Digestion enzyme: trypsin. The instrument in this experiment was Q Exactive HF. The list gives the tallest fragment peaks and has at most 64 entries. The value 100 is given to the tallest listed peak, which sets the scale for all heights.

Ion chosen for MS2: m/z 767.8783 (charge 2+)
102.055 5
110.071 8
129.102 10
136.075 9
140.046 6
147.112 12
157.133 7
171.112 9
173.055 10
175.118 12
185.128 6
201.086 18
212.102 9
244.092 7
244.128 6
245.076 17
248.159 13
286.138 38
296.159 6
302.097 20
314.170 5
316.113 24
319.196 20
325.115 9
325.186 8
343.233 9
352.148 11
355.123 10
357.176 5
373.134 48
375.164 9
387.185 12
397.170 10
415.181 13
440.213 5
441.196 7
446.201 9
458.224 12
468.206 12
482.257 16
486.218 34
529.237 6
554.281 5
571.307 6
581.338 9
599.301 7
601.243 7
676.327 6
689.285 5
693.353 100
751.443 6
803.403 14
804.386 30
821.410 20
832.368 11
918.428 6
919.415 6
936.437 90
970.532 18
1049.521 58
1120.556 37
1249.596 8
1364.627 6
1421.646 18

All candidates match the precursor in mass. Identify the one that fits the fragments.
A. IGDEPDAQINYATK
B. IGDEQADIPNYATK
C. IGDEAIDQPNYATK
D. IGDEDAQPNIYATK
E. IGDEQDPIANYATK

(C)

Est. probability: 0.90
Fragment matches: y1 +K 147.112, y2 +T 248.159, y3 +A 319.196, y4 +Y 482.257, y6 +PN 693.353, y7 +Q 821.410, y8 +D 936.437, y9 +I 1049.521, y10 +A 1120.556, y11 +E 1249.596, y12 +D 1364.627, y13 +G 1421.646, b2 +IG 171.112, b3 +D 286.138, b4 +E 415.181, b5 +A 486.218, b6 +I 599.301, y1-H2O 129.102, y6-NH3 676.327, y7-H2O 803.403, y7-NH3 804.386, y8-H2O 918.428, y8-NH3 919.415, b4-H2O 397.170, b5-H2O 468.206, a4 387.185, a5 458.224, a6 571.307, int(AI-CO) 157.133, int(GD) 173.055, int(AI) 185.128, int(EA) 201.086, int(PN) 212.102, int(DQ) 244.092, int(DE) 245.076, int(EAI-H2O) 296.159, int(GDE) 302.097, int(EAI) 314.170, int(DEA) 316.113, int(IDQ) 357.176, int(GDEA) 373.134, int(PNY) 375.164, int(PNYA) 446.201, imm. E 102.055, imm. Y 136.075